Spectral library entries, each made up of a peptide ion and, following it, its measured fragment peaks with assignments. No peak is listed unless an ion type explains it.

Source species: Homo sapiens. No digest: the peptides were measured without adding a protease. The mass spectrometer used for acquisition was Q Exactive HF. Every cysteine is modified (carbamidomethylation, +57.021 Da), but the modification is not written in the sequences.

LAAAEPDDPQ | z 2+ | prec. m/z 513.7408
84.045	0.096 [immonium E-H2O]
86.097	0.272 [immonium L/I]
101.071	0.048 [immonium Q]
102.056	0.072 [immonium E]
115.087	0.086 [AA-CO internal]
130.050	0.076 [y1-NH3]
143.082	0.072 [AA internal]
147.077	0.260 [y1]
157.134	0.126 [a2]
185.129	0.201 [b2]
201.087	0.060 [AE internal]
213.087	0.040 [PD internal]
214.119	0.039 [AAA internal]
226.119	0.055 [y2-H2O]
227.103	0.122 [y2-NH3]
244.130	1.000 [y2]
256.166	0.160 [b3]
272.125	0.089 [AAE internal]
327.203	0.063 [b4]
328.115	0.178 [PDD internal]
343.161	0.079 [AAAE internal]
359.157	0.093 [y3]
428.251	0.077 [a5]
456.247	0.142 [b5]
553.228	0.067 [y5-H2O]
571.237	0.302 [y5]
783.350	0.047 [b8]
Probability: 99%

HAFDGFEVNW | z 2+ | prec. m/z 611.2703
102.055	0.079 [immonium E]
110.072	0.219 [immonium H]
120.081	0.244 [immonium F]
159.092	0.282 [immonium W]
181.108	0.101 [a2]
205.098	0.371 [y1]
209.103	0.307 [b2]
214.119	0.093 [VN internal]
302.114	0.314 [y2-NH3]
319.140	0.300 [y2]
471.200	0.095 [b4]
528.223	0.144 [b5]
602.755	0.147 [precursor-NH3(2+)]
675.288	0.445 [b6]
804.331	1.000 [b7]
875.399	0.189 [a8]
903.400	0.276 [b8]
1017.437	0.217 [b9]
Probability: 99%

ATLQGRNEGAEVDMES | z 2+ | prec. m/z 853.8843
173.092	0.044 [b2]
215.102	0.029 [VD internal]
217.082	0.196 [y2-H2O]
219.080	0.109 [DM-CO internal]
235.093	0.073 [y2]
242.150	0.061 [LQ internal]
247.075	0.080 [DM internal]
261.090	0.134 [ME internal]
268.166	0.086 [b3-H2O]
326.136	0.042 [EVD-H2O internal]
344.146	0.037 [EVD internal]
348.123	0.036 [y3-H2O]
366.133	0.060 [y3]
376.117	0.145 [DME internal]
414.235	0.031 [b4]
463.149	0.030 [y4-H2O]
475.186	0.044 [EVDM internal]
481.158	0.033 [y4]
499.755	0.028 [b10(2+)]
613.809	0.039 [b12(2+)]
627.355	0.046 [b6]
741.398	0.059 [b7]
870.443	0.176 [b8]
927.463	0.091 [b9]
970.508	0.037 [a10]
998.500	0.280 [b10]
1099.544	0.039 [a11]
1109.536	0.066 [b11-H2O]
1127.544	0.840 [b11]
1226.613	0.487 [b12]
1293.535	0.072 [y12]
1341.643	1.000 [b13]
1472.667	0.088 [b14]
Probability: 99%

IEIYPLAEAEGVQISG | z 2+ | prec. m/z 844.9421
136.076	1.000 [immonium Y]
163.072	0.345 [y2]
215.139	0.247 [a2]
243.134	0.908 [b2]
276.156	0.140 [y3]
285.156	0.209 [GVQ internal]
329.182	0.163 [QIS internal]
356.218	0.727 [b3]
386.203	0.154 [y4-H2O]
404.214	0.120 [y4]
406.199	0.161 [EIY internal]
411.226	0.214 [PLAE internal]
482.262	0.116 [PLAEA internal]
491.288	0.148 [a4]
519.281	0.176 [b4]
598.322	0.131 [b5-H2O]
611.305	0.224 [PLAEAE internal]
800.456	0.199 [b7]
929.497	0.206 [b8]
1000.542	0.184 [b9]
1170.595	0.205 [y12]
1186.599	0.480 [b11]
1285.664	0.253 [b12]
1413.721	0.113 [b13]
Probability: 99%

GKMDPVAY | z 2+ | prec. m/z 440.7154
70.066	0.170 [immonium P]
72.082	0.258 [immonium V]
84.082	0.109 [immonium K-NH3]
136.076	0.464 [immonium Y]
169.134	0.060 [PV-CO internal]
182.082	1.000 [y1]
186.124	0.067 [b2]
197.129	0.100 [PV internal]
253.119	0.391 [y2]
268.166	0.047 [PVA internal]
299.155	0.041 [b3-H2O]
312.155	0.037 [DPV internal]
317.164	0.029 [b3]
383.193	0.041 [DPVA internal]
432.191	0.344 [b4]
443.199	0.059 [MDPV internal]
449.240	0.027 [y4]
529.246	0.128 [b5]
600.318	0.177 [a6]
628.312	0.151 [b6]
699.351	0.082 [b7]
Probability: 99%

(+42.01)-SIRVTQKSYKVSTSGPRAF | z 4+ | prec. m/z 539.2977
166.086	0.038 [y1]
292.165	0.020 [YK internal]
399.236	0.050 [b3]
462.767	0.036 [b8-H2O(2+)]
490.277	0.194 [y4]
525.291	0.039 [y10(2+)]
547.299	0.263 [y5]
581.343	0.043 [b5-H2O]
599.352	0.135 [b5]
634.331	0.370 [y6]
657.880	0.021 [b11-H2O(2+)]
666.885	0.035 [b11(2+)]
710.403	0.013 [b12(2+)]
727.410	0.135 [b6]
735.378	0.136 [y7]
822.410	0.263 [y8]
855.505	0.047 [b7]
921.477	0.077 [y9]
1233.695	0.126 [b10]
1299.665	0.196 [y12]
1314.754	0.088 [b11-H2O]
1332.763	0.070 [b11]
1427.759	0.155 [y13]
2025.128	0.015 [y18]
2154.173	1.000 [precursor]
Probability: 99%